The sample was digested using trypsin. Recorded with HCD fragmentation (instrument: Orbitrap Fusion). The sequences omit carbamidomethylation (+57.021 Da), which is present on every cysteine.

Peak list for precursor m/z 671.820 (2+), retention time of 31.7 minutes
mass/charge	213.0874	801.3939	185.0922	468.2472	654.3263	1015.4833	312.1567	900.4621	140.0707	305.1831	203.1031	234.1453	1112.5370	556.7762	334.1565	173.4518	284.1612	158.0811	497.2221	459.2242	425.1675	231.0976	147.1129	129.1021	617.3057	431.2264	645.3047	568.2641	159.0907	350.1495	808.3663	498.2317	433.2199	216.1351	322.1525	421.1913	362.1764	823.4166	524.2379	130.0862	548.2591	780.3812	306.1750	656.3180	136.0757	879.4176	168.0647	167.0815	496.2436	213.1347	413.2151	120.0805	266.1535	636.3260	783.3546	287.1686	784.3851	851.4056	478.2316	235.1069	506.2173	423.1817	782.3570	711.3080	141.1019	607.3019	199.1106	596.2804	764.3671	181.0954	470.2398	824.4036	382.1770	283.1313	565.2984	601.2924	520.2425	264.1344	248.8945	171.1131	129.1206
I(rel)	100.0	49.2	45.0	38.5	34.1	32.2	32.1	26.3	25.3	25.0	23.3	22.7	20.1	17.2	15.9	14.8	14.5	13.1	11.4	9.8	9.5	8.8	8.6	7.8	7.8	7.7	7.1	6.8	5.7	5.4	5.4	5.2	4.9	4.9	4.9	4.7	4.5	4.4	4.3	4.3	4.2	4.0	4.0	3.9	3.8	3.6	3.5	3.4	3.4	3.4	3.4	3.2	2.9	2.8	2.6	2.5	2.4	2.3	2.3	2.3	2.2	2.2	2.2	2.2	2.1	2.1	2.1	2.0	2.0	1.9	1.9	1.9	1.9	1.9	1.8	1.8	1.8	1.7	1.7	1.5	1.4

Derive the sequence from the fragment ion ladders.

Given a precursor m/z of 671.820 and a charge of 2+, the neutral mass equals 1341.625 Da.

Series: y; read from: C-terminus; start: water plus a proton (19.018):
y1 147.1129: +128.0951 = K
y2 234.1453: +87.0324 = S
y3 305.1831: +71.0378 = A
y4 468.2472: +163.0641 = Y
y5 654.3263: +186.0791 = W
y6 801.3939: +147.0676 = F
y7 900.4621: +99.0682 = V
y8 1015.4833: +115.0212 = D
y9 1112.5370: +97.0537 = P
Beyond the last y ion, up to the whole peptide (MH+): 230.10 = a gap that could be E + T, or M + V

What the steps support is <gap 230.10>PDVFWYASK; they leave the rest open.

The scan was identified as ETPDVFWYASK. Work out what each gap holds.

ET weighs 230.090, for the gap of 230.10.
The peptide's calculated mass is 1341.624 Da.

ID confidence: confident
Assigned peaks:
- y1, 147.11
- y2, 234.15
- y3, 305.18
- y4, 468.25
- y5, 654.33
- y6, 801.39
- y7, 900.46
- y8, 1015.48
- y9, 1112.54
- y9++, 556.78
- y10++, 607.30
- b2, 231.10
- y1-H2O, 129.10
- y1-NH3, 130.09
- y2-H2O, 216.14
- y3-H2O, 287.17
- y9-NH3++, 548.26
- b2-H2O, 213.09
- b4-H2O, 425.17
- b5-H2O, 524.24
- a2, 203.10
- int YA, 235.11
- int PDV, 312.16
- int FW, 334.16
- int WY, 350.15
- int PDVF, 459.22
- int FWY, 497.22
- int PDVFW, 645.30
- int PDVFWY, 808.37
- immonium F, 120.08
- immonium Y, 136.08
- immonium W, 159.09